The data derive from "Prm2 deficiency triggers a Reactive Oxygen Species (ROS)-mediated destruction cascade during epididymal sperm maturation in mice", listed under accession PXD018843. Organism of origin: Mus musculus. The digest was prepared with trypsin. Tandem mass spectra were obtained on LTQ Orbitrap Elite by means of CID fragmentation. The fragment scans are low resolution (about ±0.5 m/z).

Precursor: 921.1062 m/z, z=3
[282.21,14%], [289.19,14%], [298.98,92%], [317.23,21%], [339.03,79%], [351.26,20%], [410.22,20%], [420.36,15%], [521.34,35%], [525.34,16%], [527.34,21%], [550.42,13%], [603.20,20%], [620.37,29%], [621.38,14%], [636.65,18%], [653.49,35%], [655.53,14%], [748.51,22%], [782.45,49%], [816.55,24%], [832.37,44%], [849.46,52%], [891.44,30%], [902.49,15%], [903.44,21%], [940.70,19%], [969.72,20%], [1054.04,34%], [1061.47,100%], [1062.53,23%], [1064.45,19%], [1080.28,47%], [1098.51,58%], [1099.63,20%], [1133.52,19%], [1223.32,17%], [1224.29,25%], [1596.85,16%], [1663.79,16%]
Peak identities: y(4) = 420.36; y(5) = 521.34; y(6) = 620.37; y(7) = 748.51; y(8) = 849.46; y(10) = 1061.47; y(16) = 1663.79; y(16)^2+ = 832.37; y(20)^2+ = 1054.04; y(23)^2+ = 1223.32; b(4) = 317.23; b(6) = 527.34; b(7) = 655.53; b(11) = 1098.51; a(4) = 289.19; y(6) isotope = 621.38; y(10) isotope = 1062.53; b(11) isotope = 1099.63
Putative peptide: ASSAPLQGEQEPPAHEAPDTQVTSASR
Confidence in the match: probable
Other possibilities: nothing close
Modified residues: none; Molecular formula: C114H181N35O45; Backbone bonds with an ion: 10 of 26; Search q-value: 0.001; Protein: Calcium-binding tyrosine phosphorylation-regulated protein (Cabyr, Q9D424); Residues whose order the peaks leave open: A1-A4, P5-L6, G8-E11, P12-A17, P18-D19, S24-R27